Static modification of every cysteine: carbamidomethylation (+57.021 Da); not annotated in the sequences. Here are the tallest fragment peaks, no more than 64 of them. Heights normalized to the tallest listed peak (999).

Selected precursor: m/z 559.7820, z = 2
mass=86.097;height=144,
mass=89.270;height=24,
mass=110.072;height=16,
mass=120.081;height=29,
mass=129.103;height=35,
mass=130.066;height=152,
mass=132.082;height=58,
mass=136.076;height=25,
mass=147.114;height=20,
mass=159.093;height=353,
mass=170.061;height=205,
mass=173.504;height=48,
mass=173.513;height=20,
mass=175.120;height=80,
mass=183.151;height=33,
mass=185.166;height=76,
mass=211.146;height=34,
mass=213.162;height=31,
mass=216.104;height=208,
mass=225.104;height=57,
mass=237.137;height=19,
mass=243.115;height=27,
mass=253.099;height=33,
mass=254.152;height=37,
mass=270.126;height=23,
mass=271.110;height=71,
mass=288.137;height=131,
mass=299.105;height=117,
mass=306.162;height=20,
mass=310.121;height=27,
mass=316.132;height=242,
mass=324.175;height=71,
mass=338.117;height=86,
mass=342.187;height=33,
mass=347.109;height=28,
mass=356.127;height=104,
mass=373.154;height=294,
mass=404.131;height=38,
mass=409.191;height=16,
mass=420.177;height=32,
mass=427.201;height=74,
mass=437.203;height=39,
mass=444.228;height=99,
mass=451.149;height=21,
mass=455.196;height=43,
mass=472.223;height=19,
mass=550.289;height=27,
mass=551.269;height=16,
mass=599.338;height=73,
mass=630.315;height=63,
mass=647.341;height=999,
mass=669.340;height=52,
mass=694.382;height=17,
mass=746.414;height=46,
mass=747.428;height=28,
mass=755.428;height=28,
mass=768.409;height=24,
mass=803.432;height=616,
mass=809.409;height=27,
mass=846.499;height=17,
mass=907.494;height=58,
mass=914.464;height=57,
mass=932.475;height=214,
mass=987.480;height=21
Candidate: WEGVPIMMR
Confidence: 99%
Could also be: nothing close
Modifications: none
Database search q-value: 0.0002
From protein: Glucose-6-phosphate 1-dehydrogenase (ZWF1, P11412)
Residues: 332-340
Protein's organism: Saccharomyces cerevisiae
Order not fixed by the main ion series: none
Assigned peaks: imm. L/I = 86.097; imm. W = 159.093; y1+ = 175.120; int(PI-CO) = 183.151; int(PI) = 211.146; int(GVP) = 254.152; a2+ = 288.137; y2+ = 306.162; b2+ = 316.132; y5++ = 324.175; int(PIM) = 342.187; b3+ = 373.154; y3-NH3+ = 420.177; y3+ = 437.203; a4+ = 444.228; b4+ = 472.223; y4+ = 550.289; precursor-NH3++ = 551.269; y5-NH3+ = 630.315; y5+ = 647.341; y6+ = 746.414; y7+ = 803.432; y8-H2O+ = 914.464; y8+ = 932.475

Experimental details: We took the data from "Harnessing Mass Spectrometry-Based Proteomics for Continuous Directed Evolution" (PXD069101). Taxon: Saccharomyces cerevisiae. Conditions of this sample: method: nano C18 LC, Orbitrap Fusion DDA, label-free. The protease here was trypsin. How were the ions fragmented? By HCD.